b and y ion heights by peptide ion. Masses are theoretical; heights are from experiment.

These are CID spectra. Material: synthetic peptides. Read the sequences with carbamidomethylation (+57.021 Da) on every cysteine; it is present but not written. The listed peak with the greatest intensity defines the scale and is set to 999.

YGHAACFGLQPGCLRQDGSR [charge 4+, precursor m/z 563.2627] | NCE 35
(175.119, 12) "y1"
(179.579, 1) "b3^2+"
(215.098, 6) "b4^2+"
(221.092, 2) "b2"
(240.125, 8) "y6^3+"
(262.151, 9) "y2"
(319.172, 35) "y3"
(330.632, 6) "b6^2+"
(331.163, 10) "y8^3+"
(350.170, 8) "y9^3+"
(358.151, 5) "b3"
(382.521, 186) "y10^3+"
(404.166, 28) "b7^2+"
(416.225, 21) "y7^2+"
(425.207, 18) "y11^3+"
(429.188, 11) "b4"
(432.677, 38) "b8^2+"
(434.199, 18) "y4"
(462.902, 23) "y12^3+"
(481.909, 57) "y13^3+"
(489.219, 228) "b9^2+"
(500.225, 34) "b5"
(524.751, 32) "y9^2+"
(530.932, 78) "y14^3+"
(553.248, 708) "b10^2+"
(563.598, 3) "b15^3+"
(573.278, 999) "y10^2+"
(584.275, 18) "y15^3+"
(601.774, 24) "b11^2+"
(606.284, 14) "b16^3+"
(607.954, 6) "y16^3+"
(630.285, 37) "b12^2+"
(637.307, 250) "y11^2+"
(644.626, 21) "b17^3+"
(660.256, 23) "b6"
(663.633, 21) "b18^3+"
(677.320, 29) "y18^3+"
(692.644, 10) "b19^3+"
(693.849, 38) "y12^2+"
(696.327, 14) "y19^3+"
(710.300, 20) "b13^2+"
(718.359, 26) "y6"
(722.360, 94) "y13^2+"
(795.894, 37) "y14^2+"
(807.324, 30) "b7"
(831.443, 15) "y7"
(864.346, 42) "b8"
(875.909, 6) "y15^2+"
(911.428, 2) "y16^2+"
(946.946, 5) "y17^2+"
(966.436, 1) "b17^2+"
(977.430, 27) "b9"
(991.474, 3) "y8"
(1038.462, 3) "b19^2+"
(1043.987, 3) "y19^2+"
(1105.488, 25) "b10"
(1145.548, 1) "y10"

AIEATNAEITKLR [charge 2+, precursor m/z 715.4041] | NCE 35
(288.203, 127) "y2"
(314.171, 100) "b3"
(380.240, 18) "y6^2+"
(385.208, 73) "b4"
(415.758, 135) "y7^2+"
(416.298, 135) "y3"
(486.256, 69) "b5"
(517.346, 330) "y4"
(523.304, 200) "y9^2+"
(558.822, 308) "y10^2+"
(600.299, 69) "b6"
(623.344, 999) "y11^2+"
(628.348, 63) "b12^2+"
(630.430, 278) "y5"
(671.336, 124) "b7"
(679.886, 130) "y12^2+"
(759.472, 390) "y6"
(800.378, 41) "b8"
(830.509, 335) "y7"
(913.463, 44) "b9"
(944.552, 507) "y8"
(1014.510, 43) "b10"
(1045.600, 515) "y9"
(1116.637, 261) "y10"
(1142.605, 21) "b11"
(1245.680, 204) "y11"
(1255.689, 135) "b12"

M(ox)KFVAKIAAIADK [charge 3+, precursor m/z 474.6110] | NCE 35
(147.113, 71) "y1"
(167.092, 12) "y3^2+"
(212.107, 51) "b3^2+"
(259.153, 19) "y5^2+"
(262.140, 54) "y2"
(276.138, 59) "b2"
(297.159, 24) "b5^2+"
(333.177, 125) "y3"
(351.213, 155) "y7^2+"
(361.207, 88) "b6^2+"
(415.261, 131) "y8^2+"
(417.749, 523) "b7^2+"
(423.206, 97) "b3"
(446.261, 433) "y4"
(450.779, 130) "y9^2+"
(453.267, 957) "b8^2+"
(488.786, 86) "b9^2+"
(500.314, 89) "y10^2+"
(517.298, 508) "y5"
(522.274, 133) "b4"
(545.328, 102) "b10^2+"
(573.848, 324) "y11^2+"
(580.847, 171) "b11^2+"
(588.335, 999) "y6"
(593.312, 278) "b5"
(637.895, 94) "y12^2+"
(638.360, 418) "b12^2+"
(701.419, 362) "y7"
(721.407, 273) "b6"
(829.514, 32) "y8"
(834.491, 29) "b7"
(900.551, 14) "y9"
(905.528, 5) "b8"
(976.565, 10) "b9"
(999.620, 4) "y10"
(1146.688, 2) "y11"
(1160.686, 1) "b11"

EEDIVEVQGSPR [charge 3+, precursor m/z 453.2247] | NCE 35
(175.119, 38) "y1"
(180.106, 2) "y3^2+"
(208.616, 3) "y4^2+"
(259.092, 13) "b2"
(272.646, 121) "y5^2+"
(322.180, 213) "y6^2+"
(359.204, 40) "y3"
(374.119, 3) "b3"
(386.701, 513) "y7^2+"
(416.225, 360) "y4"
(436.235, 999) "y8^2+"
(487.203, 32) "b4"
(492.777, 61) "y9^2+"
(544.284, 195) "y5"
(550.291, 153) "y10^2+"
(586.272, 79) "b5"
(643.352, 45) "y6"
(715.314, 390) "b6"
(772.395, 10) "y7"
(814.383, 81) "b7"
(871.463, 1) "y8"
(942.441, 2) "b8"

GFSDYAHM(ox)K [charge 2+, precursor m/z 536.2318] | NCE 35
(205.097, 187) "b2"
(251.626, 1) "y4^2+"
(292.129, 93) "b3"
(294.148, 325) "y2"
(333.157, 75) "y5^2+"
(390.671, 80) "y6^2+"
(407.156, 117) "b4"
(431.207, 262) "y3"
(434.187, 999) "y7^2+"
(463.179, 6) "b8^2+"
(502.244, 275) "y4"
(507.721, 114) "y8^2+"
(570.219, 78) "b5"
(641.257, 87) "b6"
(665.308, 405) "y5"
(778.315, 374) "b7"
(780.334, 305) "y6"
(867.367, 808) "y7"
(925.351, 121) "b8"

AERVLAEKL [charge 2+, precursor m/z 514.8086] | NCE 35
(201.087, 11) "b2"
(260.197, 129) "y2"
(285.174, 2) "b5^2+"
(287.184, 1) "y5^2+"
(320.692, 5) "b6^2+"
(357.188, 42) "b3"
(385.214, 12) "b7^2+"
(389.239, 31) "y3"
(414.769, 86) "y7^2+"
(449.261, 124) "b8^2+"
(456.257, 44) "b4"
(460.277, 63) "y4"
(479.290, 10) "y8^2+"
(569.341, 273) "b5"
(573.361, 17) "y5"
(640.378, 340) "b6"
(672.429, 16) "y6"
(769.420, 999) "b7"
(828.530, 6) "y7"
(897.515, 77) "b8"
(957.573, 1) "y8"